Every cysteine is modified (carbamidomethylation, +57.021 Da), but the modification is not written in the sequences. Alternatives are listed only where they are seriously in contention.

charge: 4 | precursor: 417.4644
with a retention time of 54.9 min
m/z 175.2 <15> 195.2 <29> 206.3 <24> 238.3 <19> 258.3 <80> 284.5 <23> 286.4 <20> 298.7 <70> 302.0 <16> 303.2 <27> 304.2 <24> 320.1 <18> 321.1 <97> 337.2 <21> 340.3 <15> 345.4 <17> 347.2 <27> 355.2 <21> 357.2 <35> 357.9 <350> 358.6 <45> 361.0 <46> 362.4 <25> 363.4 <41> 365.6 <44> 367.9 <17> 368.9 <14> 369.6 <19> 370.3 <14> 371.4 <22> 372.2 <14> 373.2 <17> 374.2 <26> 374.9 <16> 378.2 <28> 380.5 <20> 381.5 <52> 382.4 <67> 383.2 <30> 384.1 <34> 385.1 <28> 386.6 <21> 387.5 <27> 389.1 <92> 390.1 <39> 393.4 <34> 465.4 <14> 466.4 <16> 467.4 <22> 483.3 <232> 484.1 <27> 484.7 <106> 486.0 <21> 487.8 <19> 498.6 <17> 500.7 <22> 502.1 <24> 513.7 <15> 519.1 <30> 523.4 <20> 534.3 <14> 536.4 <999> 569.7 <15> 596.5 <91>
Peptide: TNPAVIPIECHYPR
ID confidence: high
Mods: only the fixed ones; Monoisotopic mass: 1665.8297 Da; Cleavages seen: 4 of 13; Organism: Gallus gallus; Measured neutral mass: 1665.828 Da; Order not fixed by the main ion series: T1-N2, P3-A4, P7-R14
Explained peaks:
* 357.9 = y8^3
* 384.1 = b4
* 483.3 = b5
* 484.1 = b5 13C
* 484.7 = y12^3
* 536.4 = y8^2
* 596.5 = b6

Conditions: Source organism: Gallus gallus. The study asks how the proteome of the hen egg vitelline membrane changes during 28 days of egg storage at 4 °C and at 20 °C. Membranes from freshly laid eggs and from stored eggs were pooled (six pools of four eggs per condition) and analysed by label-free GeLC-MS/MS in technical triplicate. Recorded for this sample: strain: Lohmann Tradition laying hens; material: egg vitelline membrane; time: 28 days storage; treatment: storage at 20 °C. The digestion used trypsin. Mass spectrometer: LTQ Orbitrap Velos. Low-resolution MS/MS; allow 0.5 m/z on fragment masses.